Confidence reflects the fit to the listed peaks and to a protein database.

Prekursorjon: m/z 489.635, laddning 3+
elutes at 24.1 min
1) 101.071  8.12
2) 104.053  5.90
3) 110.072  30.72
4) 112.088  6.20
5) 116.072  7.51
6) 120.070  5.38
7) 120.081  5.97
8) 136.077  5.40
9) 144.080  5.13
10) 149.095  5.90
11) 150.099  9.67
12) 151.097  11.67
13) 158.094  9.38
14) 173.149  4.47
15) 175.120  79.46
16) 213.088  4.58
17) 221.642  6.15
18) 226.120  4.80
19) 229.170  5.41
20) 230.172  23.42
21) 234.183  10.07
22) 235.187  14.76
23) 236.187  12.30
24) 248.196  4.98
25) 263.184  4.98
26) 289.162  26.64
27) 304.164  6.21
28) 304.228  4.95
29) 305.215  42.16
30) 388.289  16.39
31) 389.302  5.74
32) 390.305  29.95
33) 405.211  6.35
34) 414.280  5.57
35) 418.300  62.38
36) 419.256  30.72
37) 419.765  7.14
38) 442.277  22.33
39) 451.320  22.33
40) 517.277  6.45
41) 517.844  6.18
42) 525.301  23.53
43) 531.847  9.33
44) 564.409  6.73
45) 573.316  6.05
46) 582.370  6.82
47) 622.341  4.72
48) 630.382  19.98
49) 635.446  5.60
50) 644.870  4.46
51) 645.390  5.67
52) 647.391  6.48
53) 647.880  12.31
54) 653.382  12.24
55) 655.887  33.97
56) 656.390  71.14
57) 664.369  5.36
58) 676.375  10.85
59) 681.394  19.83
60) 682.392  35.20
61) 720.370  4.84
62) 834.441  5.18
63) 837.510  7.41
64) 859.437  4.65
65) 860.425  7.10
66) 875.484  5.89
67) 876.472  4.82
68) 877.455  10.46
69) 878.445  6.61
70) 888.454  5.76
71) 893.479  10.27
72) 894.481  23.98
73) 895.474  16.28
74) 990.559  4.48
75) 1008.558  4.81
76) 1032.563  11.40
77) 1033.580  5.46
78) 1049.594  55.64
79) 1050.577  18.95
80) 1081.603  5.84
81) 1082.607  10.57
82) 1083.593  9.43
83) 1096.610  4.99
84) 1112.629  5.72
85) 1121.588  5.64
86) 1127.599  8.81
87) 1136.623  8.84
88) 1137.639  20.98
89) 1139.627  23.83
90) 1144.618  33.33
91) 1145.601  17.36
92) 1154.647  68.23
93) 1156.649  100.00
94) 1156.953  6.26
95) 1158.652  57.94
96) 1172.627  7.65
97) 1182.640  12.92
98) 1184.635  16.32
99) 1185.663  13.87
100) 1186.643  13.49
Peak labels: y1 +R 175.120; y2 +E 304.164; y3 +T 405.211; y4 +K[+304.2071] 837.510; y6 +PD 1049.594; y6^2+ 525.301; b1 +[+304.2071]-I 418.300; b3 +PD 630.382; b4^2+ +K[+304.2071] 531.847; b5^2+ +T 582.370; y1-NH3 158.094; y6-NH3 1032.563; a1 390.305; internal PDK[+304.2071] 645.390; internal PDK[+304.2071]TE 875.484; imm. R-NH3 112.088; whole tag 305.215
Suggested sequence: [+304.2071]-IPDK[+304.2071]TER
Chance of being right: 0.99
Modified residues: a TMTpro tag on the N-terminus and a TMTpro tag on K4; Calculated mass: 1465.8750 Da; Cleavages seen: 5 of 6; Source protein: Rho GTPase-activating protein 5 (Arhgap5, P97393); Neutral mass: 1465.883 Da; Order taken from the database: P2-D3

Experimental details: The specimen is from Mus musculus. Experimental condition: material: medial prefrontal cortex. Enzyme: trypsin. The mass spectrometer was Orbitrap Fusion Lumos.